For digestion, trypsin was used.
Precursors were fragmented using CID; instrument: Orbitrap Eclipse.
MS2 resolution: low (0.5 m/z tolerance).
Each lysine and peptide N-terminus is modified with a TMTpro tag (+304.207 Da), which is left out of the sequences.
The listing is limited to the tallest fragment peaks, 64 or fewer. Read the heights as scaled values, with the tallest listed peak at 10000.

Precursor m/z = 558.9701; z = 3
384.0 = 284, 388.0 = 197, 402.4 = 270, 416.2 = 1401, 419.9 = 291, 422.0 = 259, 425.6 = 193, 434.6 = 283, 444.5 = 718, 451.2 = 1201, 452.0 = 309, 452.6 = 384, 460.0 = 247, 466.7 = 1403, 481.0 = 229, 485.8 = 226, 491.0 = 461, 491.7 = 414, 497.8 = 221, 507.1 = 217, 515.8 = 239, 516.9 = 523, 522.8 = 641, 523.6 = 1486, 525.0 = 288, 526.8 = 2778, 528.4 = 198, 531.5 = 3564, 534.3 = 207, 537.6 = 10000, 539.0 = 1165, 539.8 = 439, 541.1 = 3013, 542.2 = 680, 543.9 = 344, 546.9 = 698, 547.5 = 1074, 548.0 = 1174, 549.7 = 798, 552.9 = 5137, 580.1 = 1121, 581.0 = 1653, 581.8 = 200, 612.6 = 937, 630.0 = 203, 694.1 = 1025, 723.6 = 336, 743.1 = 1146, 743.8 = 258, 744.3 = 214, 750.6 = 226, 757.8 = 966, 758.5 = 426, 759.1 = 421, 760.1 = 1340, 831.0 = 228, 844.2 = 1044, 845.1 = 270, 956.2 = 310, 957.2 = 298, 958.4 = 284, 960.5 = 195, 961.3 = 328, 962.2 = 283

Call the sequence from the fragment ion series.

A neutral mass of 1673.888 Da follows from the precursor at m/z 558.9701 with charge 3+.

y series, C-terminal residue first, counted from water plus a proton (19.018):
y1 451.2: +432.2 = K(+304.21)
y2 580.1: +128.9 = E
y3 743.1: +163.0 = Y
y4 844.2: +101.1 = T
MH+ exceeds the last y ion by 830.7, corresponding to an unread stretch

Starting from a proton (1.007), the b series reads from the N-terminus:
b2 581.0: +580.0 = a gap (could be E + F, or E + M(+15.99), or L/I + Y, after taking off the terminal +304.21, in either order)
b3 694.1: +113.1 = L/I

b 694.1 plus y 844.2 differs from the neutral mass plus two protons by 137.6 = H

These steps get as far as (580.0 Da)LHTYEK, leaving the gaps open. I and L are not distinguished.

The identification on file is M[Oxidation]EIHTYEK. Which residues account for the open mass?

Gap 580.0 -> [TMTpro]-M[Oxidation]E (580.285)
Total: 1673.894 Da calculated, 1673.888 Da from the precursor.

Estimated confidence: very high, 99%
Fragment ions:
y1+	451.2
y2+	580.1
y3+	743.1
y4+	844.2
y6++	547.5
b2+	581.0
b3+	694.1
b4++	416.2
b5++	466.7
b7++ or y7++	612.6
parent-H2O+++	552.9
b2+ isotope	581.8
y4+ isotope	845.1